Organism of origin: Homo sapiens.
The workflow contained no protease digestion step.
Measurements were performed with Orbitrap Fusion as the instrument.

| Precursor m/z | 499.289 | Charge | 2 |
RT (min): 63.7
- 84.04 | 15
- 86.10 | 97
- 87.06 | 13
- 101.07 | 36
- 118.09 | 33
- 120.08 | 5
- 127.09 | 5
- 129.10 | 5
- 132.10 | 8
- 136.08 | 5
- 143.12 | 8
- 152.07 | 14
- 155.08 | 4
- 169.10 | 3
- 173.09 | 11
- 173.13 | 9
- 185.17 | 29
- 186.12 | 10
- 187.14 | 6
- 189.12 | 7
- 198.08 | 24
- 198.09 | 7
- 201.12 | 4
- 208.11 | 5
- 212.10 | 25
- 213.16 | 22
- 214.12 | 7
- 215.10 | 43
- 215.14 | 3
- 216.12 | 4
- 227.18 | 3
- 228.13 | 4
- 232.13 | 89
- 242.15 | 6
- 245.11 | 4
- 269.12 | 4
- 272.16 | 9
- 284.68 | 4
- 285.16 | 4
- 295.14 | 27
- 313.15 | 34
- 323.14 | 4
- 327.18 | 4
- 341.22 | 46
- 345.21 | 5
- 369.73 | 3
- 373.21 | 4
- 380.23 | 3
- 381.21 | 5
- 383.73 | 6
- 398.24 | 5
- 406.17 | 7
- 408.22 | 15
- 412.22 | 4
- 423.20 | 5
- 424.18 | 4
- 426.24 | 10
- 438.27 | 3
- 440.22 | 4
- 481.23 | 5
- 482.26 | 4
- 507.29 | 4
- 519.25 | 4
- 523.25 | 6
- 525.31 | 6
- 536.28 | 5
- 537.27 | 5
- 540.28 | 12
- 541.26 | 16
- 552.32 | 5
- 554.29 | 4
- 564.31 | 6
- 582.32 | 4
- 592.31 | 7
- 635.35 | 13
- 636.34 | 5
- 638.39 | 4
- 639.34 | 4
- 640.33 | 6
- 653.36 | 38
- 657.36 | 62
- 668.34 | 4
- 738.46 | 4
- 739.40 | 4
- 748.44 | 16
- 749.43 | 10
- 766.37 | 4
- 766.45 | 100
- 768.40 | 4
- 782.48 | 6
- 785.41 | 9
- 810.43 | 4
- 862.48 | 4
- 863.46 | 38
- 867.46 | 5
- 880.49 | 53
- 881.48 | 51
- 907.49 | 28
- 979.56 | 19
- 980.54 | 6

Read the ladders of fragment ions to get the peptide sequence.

Charge 2+ and m/z 499.289 put the neutral mass of the precursor at 996.563 Da.

y series, C-terminal end first, starting from the mass of water plus a proton (19.018):
y1 118.09: +99.07 = V
y2 232.13: +114.04 = N
y3 345.21: +113.08 = L/I
y ion 657.36: +312.15 = an unassigned stretch
y ion 785.41: +128.05 = Q
Delta mass, final y ion to intact peptide (MH+): 212.16 = a mass that would fit L/I + V

b series, N-terminal residue first, counted from a proton (1.007):
b2 213.16: +212.15 = a mass that would fit L/I + V
b3 341.22: +128.06 = Q
b4 438.27: +97.05 = P
b5 552.32: +114.05 = N
b6 653.36: +101.04 = T
b7 766.45: +113.09 = L/I
b8 880.49: +114.04 = N
The last b ion falls 99.07 short of MH+ minus water, which corresponds to V

The steps fix (212.15 Da)QPNTLNV, where a mass stands for residues that they leave open. L stands for leucine or isoleucine, which have the same mass.

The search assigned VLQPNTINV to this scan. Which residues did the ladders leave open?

The gap of 212.15 is VL, calculated 212.152.
Total: 996.560 Da calculated, 996.563 Da from the precursor.

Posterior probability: 0.99
Annotation: 84.04: Q-NH3 immonium | 86.10: L/I immonium | 87.06: N immonium | 101.07: Q immonium | 118.09: y1 | 185.17: a2 | 187.14: TI-CO internal | 212.10: PN internal | 213.16: b2 | 214.12: y2-H2O | 215.10: y2-NH3 | 215.14: TI internal | 228.13: IN internal | 232.13: y2 | 242.15: LQ internal | 295.14: PNT-H2O internal | 313.15: PNT internal | 341.22: b3 | 345.21: y3 | 426.24: PNTI internal | 438.27: b4 | 540.28: PNTIN internal | 552.32: b5 | 635.35: b6-H2O | 636.34: b6-NH3 | 639.34: y6-H2O | 640.33: y6-NH3 | 653.36: b6 | 657.36: y6 | 738.46: a7 | 748.44: b7-H2O | 749.43: b7-NH3 | 766.45: b7 | 785.41: y7 | 862.48: b8-H2O | 863.46: b8-NH3 | 880.49: b8 | 881.48: y8-NH3